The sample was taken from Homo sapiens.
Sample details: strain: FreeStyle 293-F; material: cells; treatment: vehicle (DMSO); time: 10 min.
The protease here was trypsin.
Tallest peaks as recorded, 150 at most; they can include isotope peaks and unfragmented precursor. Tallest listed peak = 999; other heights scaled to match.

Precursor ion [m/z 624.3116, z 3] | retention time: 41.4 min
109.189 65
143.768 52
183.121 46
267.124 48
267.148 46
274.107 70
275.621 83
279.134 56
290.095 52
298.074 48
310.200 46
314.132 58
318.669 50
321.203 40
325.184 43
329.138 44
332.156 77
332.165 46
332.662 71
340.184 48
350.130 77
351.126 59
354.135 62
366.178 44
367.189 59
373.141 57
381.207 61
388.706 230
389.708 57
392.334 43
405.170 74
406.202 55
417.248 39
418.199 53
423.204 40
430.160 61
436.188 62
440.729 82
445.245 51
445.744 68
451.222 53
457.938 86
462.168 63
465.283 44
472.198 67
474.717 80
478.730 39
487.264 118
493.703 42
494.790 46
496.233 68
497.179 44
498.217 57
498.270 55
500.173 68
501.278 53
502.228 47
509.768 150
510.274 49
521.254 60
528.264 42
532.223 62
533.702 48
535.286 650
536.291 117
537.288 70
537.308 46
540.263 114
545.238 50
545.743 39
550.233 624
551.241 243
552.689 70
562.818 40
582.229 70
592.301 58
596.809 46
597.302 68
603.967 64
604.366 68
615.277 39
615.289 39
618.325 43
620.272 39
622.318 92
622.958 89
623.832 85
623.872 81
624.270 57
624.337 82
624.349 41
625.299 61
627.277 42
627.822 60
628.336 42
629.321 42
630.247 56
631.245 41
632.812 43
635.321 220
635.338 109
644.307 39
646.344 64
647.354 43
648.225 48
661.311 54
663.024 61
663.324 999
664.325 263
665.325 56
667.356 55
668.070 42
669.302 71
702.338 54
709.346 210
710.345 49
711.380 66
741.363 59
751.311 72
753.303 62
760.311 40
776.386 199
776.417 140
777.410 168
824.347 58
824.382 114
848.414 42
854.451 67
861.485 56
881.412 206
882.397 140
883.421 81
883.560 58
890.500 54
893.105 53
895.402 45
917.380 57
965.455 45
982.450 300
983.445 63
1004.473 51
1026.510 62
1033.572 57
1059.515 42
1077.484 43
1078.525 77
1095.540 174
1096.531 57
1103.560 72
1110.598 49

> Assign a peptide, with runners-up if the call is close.
HGSGPNIILTGDSSPGFSK [very strong]

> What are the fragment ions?
| m/z | ion |
|---|---|
| 275.621 | b6^2+ |
| 325.184 | int(PNI) |
| 332.165 | b7^2+ |
| 381.207 | y3 |
| 388.706 | b8^2+ |
| 436.188 | b5 |
| 445.245 | b9^2+ |
| 487.264 | b10-NH3^2+ |
| 532.223 | b6-H2O |
| 535.286 | y5 |
| 536.291 | y5 isotope |
| 550.233 | b6 |
| 551.241 | b6 isotope |
| 622.318 | y6 |
| 635.321 | a7 |
| 663.324 | b7 |
| 664.325 | b7 isotope |
| 665.325 | b7 2nd isotope |
| 709.346 | y7 |
| 710.345 | y7 isotope |
| 776.417 | b8 |
| 824.382 | y8 |
| 881.412 | y9 |
| 982.450 | y10 |
| 983.445 | y10 isotope |
| 1078.525 | y11-NH3 |
| 1095.540 | y11 |

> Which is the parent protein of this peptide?
CREB-regulated transcription coactivator 2 (CRTC2, Q53ET0), residues 611 to 629.

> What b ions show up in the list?
b5, b6, b7, b8 and b9.